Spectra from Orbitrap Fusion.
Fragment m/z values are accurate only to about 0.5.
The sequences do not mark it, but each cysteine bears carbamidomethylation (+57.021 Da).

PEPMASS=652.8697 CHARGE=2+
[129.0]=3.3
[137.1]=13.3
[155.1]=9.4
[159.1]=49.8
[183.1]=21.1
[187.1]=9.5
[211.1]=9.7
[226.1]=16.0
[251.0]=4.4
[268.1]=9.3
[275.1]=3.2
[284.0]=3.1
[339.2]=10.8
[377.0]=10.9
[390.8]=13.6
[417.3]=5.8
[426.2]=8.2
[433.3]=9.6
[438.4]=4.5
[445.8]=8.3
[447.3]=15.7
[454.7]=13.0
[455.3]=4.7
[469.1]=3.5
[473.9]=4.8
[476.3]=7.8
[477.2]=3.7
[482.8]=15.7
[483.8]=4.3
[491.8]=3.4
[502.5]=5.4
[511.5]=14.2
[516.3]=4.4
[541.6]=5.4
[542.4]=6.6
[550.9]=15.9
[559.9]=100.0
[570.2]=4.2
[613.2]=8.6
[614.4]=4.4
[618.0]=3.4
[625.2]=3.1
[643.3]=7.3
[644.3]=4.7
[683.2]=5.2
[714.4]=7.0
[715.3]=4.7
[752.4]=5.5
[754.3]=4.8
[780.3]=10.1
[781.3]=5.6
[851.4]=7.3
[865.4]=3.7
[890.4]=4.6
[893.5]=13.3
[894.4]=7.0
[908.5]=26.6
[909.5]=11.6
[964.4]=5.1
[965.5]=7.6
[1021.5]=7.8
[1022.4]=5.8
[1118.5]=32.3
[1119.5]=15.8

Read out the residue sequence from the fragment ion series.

The precursor m/z of 652.8697 at charge 2+ translates to a neutral mass of 1303.725 Da.

From the C-terminus, the y series, with water plus one proton (19.018) as its origin:
y ion 155.1: +136.1 = a stretch of undetermined residues
y ion 226.1: +71.0 = A
y ion 339.2: +113.1 = L/I
y ion 476.3: +137.1 = H
y ion 613.2: +136.9 = H
y ion 714.4: +101.2 = T
y ion 851.4: +137.0 = H
y ion 908.5: +57.1 = G
y ion 1021.5: +113.0 = L/I
y ion 1118.5: +97.0 = P
Last y ion to whole peptide (MH+): 186.2 = a mass that would fit W, or A + D, or E + G, or S + V

b ions in order from the N-terminus, measured from a proton (1.007):
b ion 187.1: +186.1 = a mass that would fit W, or A + D, or E + G, or S + V
b ion 284.0: +96.9 = P

What the steps support is (186.1 Da)PLGHTHHLA(136.1 Da); they leave the rest open. L = Leu or Ile.

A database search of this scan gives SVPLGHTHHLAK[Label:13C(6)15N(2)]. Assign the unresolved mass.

SV weighs 186.100, for the gap of 186.1.
K[Label:13C(6)15N(2)] weighs 136.109, for the gap of 136.1.
Whole peptide: calculated 1303.724 Da, measured 1303.725.

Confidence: 0.99
Assigned peaks: y(1)+ 155.1, y(2)+ 226.1, y(3)+ 339.2, y(4)+ 476.3, y(5)+ 613.2, y(6)+ 714.4, y(7)+ 851.4, y(8)+ 908.5, y(8)++ 454.7, y(9)+ 1021.5, y(9)++ 511.5, y(10)+ 1118.5, y(10)++ 559.9, b(2)+ 187.1, b(3)+ 284.0, y(1)-H2O+ 137.1, y(8)-H2O+ 890.4, y(8)-H2O++ 445.8, y(10)-H2O++ 550.9, a(2)+ 159.1, a(5)+ or y(7)++ 426.2, y(5)+ 13C 614.4, y(8)+ 13C 909.5, y(9)+ 13C 1022.4, y(10)+ 13C 1119.5